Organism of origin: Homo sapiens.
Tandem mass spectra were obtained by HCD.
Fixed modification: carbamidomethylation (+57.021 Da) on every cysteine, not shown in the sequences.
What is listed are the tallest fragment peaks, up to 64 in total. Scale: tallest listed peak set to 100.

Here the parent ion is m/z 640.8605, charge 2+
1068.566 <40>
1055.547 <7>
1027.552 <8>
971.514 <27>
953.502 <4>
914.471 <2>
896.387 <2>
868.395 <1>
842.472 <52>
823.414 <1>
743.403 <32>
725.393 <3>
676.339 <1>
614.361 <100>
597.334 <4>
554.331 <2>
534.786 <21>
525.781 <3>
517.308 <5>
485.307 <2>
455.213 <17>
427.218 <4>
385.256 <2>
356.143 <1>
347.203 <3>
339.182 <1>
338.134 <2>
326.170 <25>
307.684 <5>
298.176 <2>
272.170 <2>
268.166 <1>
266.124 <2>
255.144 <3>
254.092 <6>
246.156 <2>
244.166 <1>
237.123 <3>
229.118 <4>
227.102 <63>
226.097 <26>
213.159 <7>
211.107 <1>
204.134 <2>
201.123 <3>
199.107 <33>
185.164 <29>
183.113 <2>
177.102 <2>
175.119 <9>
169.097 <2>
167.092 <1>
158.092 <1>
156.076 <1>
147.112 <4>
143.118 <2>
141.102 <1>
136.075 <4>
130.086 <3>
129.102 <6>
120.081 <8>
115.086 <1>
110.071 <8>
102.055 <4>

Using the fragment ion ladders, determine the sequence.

With a charge of 2+, the precursor at m/z 640.8605 amounts to 1279.706 Da as a neutral molecule.

y ladder as read from the C-terminus, with water plus a proton (19.018) as the base:
y1 175.119: +156.101 = R
y2 246.156: +71.037 = A
y3 347.203: +101.047 = T
y5 517.308: +170.105 = a mass that would fit A + V, or G + L/I
y6 614.361: +97.053 = P
y7 743.403: +129.042 = E
y8 842.472: +99.069 = V
y9 971.514: +129.042 = E
y10 1068.566: +97.052 = P
Spacing between the final y ion and MH+: 212.15 = a mass that would fit L/I + V

That gives {212.15}PEVEP{170.105}TAR; these steps do not settle the rest.

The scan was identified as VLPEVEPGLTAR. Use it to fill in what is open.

VL weighs 212.152, for the gap of 212.15.
GL weighs 170.106, for the gap of 170.105.
The whole peptide comes to 1279.714 Da, against 1279.706 measured.

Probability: 99%
Ions assigned:
m/z 614.361: y6
m/z 227.102: internal-PE
m/z 842.472: y8
m/z 1068.566: y10
m/z 199.107: internal-PE-CO
m/z 743.403: y7
m/z 185.164: a2
m/z 971.514: y9
m/z 326.170: internal-PEV
m/z 534.786: y10(2+)
m/z 455.213: internal-PEVE
m/z 175.119: y1
m/z 213.159: b2
m/z 307.684: y6(2+)
m/z 517.308: y5
m/z 953.502: y9-H2O
m/z 597.334: y6-NH3
m/z 102.055: imm E
m/z 229.118: internal-EV
m/z 525.781: y10-H2O(2+)
m/z 201.123: internal-EV-CO
m/z 725.393: y7-H2O
m/z 347.203: y3
m/z 246.156: y2
m/z 158.092: y1-NH3
m/z 211.107: internal-EV-H2O
m/z 268.166: internal-PGL